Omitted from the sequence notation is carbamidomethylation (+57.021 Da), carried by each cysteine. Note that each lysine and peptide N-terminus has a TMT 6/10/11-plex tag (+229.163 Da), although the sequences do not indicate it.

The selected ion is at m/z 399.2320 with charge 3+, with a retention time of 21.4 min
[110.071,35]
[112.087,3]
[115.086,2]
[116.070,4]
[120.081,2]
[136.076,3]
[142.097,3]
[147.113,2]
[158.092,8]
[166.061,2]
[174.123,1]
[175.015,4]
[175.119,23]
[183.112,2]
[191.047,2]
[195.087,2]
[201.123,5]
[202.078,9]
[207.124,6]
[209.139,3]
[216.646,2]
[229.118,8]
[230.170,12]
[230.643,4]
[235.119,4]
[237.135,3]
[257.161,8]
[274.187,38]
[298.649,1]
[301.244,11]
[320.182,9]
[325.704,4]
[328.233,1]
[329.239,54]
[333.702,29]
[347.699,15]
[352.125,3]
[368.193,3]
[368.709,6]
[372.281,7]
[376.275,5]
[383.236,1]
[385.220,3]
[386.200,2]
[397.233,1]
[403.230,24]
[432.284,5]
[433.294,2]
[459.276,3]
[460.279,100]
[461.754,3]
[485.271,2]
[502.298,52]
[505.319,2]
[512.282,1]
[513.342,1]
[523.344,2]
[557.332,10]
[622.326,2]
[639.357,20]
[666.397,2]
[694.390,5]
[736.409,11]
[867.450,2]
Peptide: VMPHVEVR, probability 99%
Bonds covered: 7 of 7
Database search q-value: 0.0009
Observed mass: 1194.674 Da
Stretches of unproven order: none
Fragment assignments:
110.071 → immonium H
112.087 → immonium R-17
158.092 → y1-17
175.119 → y1
201.123 → internal VE-28
207.124 → internal PH-28
209.139 → internal HV-28
229.118 → internal VE
230.170 → whole tag
235.119 → internal PH
237.135 → internal HV
257.161 → y2-17
274.187 → y2
301.244 → a1
320.182 → y5^2+
329.239 → b1
347.699 → b4^2+
368.709 → y6^2+
385.220 → y3-18
386.200 → y3-17
397.233 → b5^2+
403.230 → y3
432.284 → a2
460.279 → b2
461.754 → b6^2+
485.271 → y4-17
502.298 → y4
557.332 → b3
622.326 → y5-17
639.357 → y5
666.397 → a4
694.390 → b4
736.409 → y6
867.450 → y7

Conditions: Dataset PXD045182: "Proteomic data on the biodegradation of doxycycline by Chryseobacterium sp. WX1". Sample: Chryseobacterium sp. P567. Protease used: trypsin. Instrument = Orbitrap Exploris 480; fragmentation = HCD.